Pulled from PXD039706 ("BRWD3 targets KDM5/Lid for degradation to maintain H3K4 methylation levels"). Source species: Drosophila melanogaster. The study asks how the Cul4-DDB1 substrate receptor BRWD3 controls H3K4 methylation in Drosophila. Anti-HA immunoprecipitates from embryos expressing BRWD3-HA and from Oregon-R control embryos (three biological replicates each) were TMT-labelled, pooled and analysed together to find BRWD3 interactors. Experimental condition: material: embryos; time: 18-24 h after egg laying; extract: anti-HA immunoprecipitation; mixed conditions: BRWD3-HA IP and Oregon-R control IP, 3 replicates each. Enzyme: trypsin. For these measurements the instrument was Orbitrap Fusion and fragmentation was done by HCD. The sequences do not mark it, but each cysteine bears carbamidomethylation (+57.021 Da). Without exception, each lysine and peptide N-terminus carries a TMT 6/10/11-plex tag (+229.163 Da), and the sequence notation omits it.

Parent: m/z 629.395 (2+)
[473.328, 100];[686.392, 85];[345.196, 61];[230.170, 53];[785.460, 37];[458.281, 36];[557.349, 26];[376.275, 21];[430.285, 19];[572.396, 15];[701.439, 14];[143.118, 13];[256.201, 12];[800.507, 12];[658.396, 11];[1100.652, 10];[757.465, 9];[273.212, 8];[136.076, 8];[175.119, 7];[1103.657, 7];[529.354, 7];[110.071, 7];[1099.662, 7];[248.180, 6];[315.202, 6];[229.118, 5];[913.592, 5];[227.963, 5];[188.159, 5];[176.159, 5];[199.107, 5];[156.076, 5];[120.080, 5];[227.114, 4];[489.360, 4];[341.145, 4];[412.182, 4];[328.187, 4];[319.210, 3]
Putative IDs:
  DIVEVPK (99%)
PTMs: only the fixed ones
Intensity explained: 79%
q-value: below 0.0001
Species: Drosophila melanogaster
Measured neutral mass: 1256.775 Da
Peak assignments:
[473.328, 100] y2;[686.392, 85] b4;[345.196, 61] b1;[230.170, 53] intact tag;[785.460, 37] b5;[458.281, 36] b2;[557.349, 26] b3;[376.275, 21] y1;[430.285, 19] a2;[572.396, 15] y3;[701.439, 14] y4;[143.118, 13] ?;[256.201, 12] ?;[800.507, 12] y5;[658.396, 11] a4;[1100.652, 10] ?;[757.465, 9] a5;[273.212, 8] ?;[136.076, 8] ?;[175.119, 7] ?;[1103.657, 7] ?;[529.354, 7] a3;[110.071, 7] ?;[1099.662, 7] ?;[248.180, 6] ?;[315.202, 6] ?;[229.118, 5] int. VE;[913.592, 5] y6;[227.963, 5] ?;[188.159, 5] ?;[176.159, 5] ?;[199.107, 5] ?;[156.076, 5] ?;[120.080, 5] ?;[227.114, 4] ?;[489.360, 4] ?;[341.145, 4] ?;[412.182, 4] ?;[328.187, 4] int. VEV;[319.210, 3] ?